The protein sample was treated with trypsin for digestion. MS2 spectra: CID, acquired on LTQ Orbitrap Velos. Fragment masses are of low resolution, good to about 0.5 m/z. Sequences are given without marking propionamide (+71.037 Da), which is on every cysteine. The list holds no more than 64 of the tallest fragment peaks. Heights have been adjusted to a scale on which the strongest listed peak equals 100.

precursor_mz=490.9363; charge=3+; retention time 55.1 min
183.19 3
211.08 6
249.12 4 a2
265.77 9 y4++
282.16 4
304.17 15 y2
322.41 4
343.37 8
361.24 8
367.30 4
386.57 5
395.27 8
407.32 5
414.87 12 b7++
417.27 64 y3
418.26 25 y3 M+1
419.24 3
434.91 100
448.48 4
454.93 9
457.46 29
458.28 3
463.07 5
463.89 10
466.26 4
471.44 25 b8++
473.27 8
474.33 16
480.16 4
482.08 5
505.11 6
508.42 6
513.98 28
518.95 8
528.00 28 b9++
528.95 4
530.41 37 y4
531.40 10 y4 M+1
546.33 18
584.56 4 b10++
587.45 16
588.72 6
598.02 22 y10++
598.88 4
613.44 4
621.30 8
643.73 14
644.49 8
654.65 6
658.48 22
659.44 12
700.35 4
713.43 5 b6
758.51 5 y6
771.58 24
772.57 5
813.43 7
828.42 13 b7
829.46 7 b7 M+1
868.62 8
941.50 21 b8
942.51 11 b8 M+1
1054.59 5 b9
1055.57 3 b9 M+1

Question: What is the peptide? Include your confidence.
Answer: YLEHGIDILIER
Confidence: very strong, 99%

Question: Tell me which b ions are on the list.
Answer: b6, b7, b8, b9 and b10.

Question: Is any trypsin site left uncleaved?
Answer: Zero.